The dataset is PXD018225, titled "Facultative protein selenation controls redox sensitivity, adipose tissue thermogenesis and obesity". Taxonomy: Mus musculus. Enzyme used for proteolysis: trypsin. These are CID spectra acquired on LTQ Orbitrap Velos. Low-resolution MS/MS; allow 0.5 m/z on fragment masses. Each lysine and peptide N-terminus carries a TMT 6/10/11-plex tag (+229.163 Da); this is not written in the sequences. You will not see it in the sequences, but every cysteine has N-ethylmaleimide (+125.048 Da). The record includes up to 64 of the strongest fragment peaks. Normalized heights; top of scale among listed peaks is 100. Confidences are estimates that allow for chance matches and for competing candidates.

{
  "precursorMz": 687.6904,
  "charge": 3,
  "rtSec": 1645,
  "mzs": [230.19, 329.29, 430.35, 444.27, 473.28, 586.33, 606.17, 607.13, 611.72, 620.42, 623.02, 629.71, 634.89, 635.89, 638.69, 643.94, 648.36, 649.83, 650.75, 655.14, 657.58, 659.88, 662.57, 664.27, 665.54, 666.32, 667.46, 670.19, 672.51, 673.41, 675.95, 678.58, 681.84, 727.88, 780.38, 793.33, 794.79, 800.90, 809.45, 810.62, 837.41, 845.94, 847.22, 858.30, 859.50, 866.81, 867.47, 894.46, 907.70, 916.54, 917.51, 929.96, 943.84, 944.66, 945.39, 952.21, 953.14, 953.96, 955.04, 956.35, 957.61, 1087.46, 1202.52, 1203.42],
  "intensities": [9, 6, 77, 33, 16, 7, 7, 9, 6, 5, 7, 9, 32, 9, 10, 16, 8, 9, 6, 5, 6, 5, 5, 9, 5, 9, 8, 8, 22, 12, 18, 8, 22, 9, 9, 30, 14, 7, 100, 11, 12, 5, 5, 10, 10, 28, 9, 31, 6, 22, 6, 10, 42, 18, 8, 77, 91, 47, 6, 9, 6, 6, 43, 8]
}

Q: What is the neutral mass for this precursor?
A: Take the m/z, subtract 1.00728, multiply what remains by 3, and you get 2060.049 Da.

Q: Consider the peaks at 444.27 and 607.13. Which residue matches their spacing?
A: The peaks are 162.86 apart, matching tyrosine (Y) with residue mass 163.06.

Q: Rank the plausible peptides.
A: VDYGEYMDKNNVR (prob. 99%)

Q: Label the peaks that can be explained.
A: 809.45 y11++, 430.35 y5++, 1202.52 b8, 943.84 b12++, 444.27 b2, 634.89 y8++, 894.46 b11++, 793.33 b5, 866.81 y12++, 681.84 precursor-H2O+++, 837.41 b10++, 859.50 y5, 727.88 y10++, 607.13 b3, 664.27 b4, 780.38 b9++, 956.35 b6, 1203.42 b8 isotope, 329.29 b1, 1087.46 b7, 957.61 y6-NH3